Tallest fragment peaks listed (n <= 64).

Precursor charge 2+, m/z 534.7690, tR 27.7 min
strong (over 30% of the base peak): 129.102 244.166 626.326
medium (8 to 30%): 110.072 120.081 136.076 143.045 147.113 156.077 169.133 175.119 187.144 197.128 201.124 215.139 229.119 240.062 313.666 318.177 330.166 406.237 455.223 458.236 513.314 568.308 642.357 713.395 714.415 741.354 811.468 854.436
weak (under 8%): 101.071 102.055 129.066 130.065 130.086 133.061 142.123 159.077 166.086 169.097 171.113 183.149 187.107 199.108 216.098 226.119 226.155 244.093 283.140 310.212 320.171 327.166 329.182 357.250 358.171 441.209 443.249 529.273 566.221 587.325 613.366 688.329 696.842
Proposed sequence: [+27.9949]-NDPTQQIPK (confidence 85%)
Protein match: Diacylglycerol acyltransferase/mycolyltransferase Ag85B (fbpB, P9WQP1)
Residues: 231-239
Organism: Mycobacterium tuberculosis
Order taken from the database: none
Fragment matches:
- 101.071: imm. Q
- 129.102: y1-H2O+
- 130.086: y1-NH3+
- 143.045: b1+
- 147.113: y1+
- 226.155: y2-H2O+
- 240.062: b2-H2O+
- 244.166: y2+
- 357.250: y3+
- 406.237: y7++
- 566.221: b5-H2O+
- 613.366: y5+
- 714.415: y6+
- 811.468: y7+

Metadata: The study covers Homo sapiens and Mycobacterium tuberculosis H37Rv. Recorded for this sample: material: exhaled breath condensate; extract: total protein, trypsin digest. Digestion was done with trypsin. The instrument used was Q Exactive HF-X.